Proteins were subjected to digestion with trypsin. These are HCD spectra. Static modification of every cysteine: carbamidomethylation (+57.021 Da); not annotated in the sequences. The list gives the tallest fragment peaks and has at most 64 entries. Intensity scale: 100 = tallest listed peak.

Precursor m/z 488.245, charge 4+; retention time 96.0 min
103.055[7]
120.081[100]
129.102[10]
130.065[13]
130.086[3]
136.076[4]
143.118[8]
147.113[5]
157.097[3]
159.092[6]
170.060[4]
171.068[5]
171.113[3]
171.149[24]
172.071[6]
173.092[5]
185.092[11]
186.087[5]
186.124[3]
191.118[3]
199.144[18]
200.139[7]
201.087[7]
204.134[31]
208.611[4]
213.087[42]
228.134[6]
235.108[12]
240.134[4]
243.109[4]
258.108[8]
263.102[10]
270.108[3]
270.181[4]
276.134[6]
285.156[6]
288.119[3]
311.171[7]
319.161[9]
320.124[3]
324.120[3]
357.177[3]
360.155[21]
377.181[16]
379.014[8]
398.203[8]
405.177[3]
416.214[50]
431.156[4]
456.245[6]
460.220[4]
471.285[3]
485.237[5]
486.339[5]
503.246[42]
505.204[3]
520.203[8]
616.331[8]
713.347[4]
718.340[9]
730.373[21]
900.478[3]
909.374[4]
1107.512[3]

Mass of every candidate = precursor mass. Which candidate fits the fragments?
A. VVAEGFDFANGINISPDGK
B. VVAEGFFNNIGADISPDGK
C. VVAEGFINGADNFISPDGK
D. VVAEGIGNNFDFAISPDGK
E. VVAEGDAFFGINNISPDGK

A, peptide VVAEGFDFANGINISPDGK. Ion types: b and y; matched: 14 for A, 10 for B, 10 for C, 10 for D and 11 for E.

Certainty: high, 99%
Annotation: Imm-F at 120.081, y1-H2O at 129.102, y1-NH3 at 130.086, internal VA-CO at 143.118, y1 at 147.113, internal SP-CO at 157.097, internal VA at 171.113, a2 at 171.149, internal NG at 172.071, internal AE-CO at 173.092, internal SP at 185.092, internal AN at 186.087, y2-H2O at 186.124, b2 at 199.144, internal IN-CO at 200.139, internal AE at 201.087, y2 at 204.134, y4(2+) at 208.611, internal PD at 213.087, internal IN at 228.134, internal FD-CO at 235.108, internal ANG at 243.109, internal AEG at 258.108, internal FD at 263.102, internal PDG at 270.108, b3 at 270.181, internal NGI at 285.156, y3 at 319.161, internal GFD at 320.124, y7-NH3(2+) at 357.177, y4-H2O at 398.203, internal AEGF at 405.177, y4 at 416.214, b5 at 456.245, y5-H2O at 485.237, y5 at 503.246, y6 at 616.331, y7-NH3 at 713.347, b7 at 718.340, y7 at 730.373, y9 at 900.478, b11 at 1107.512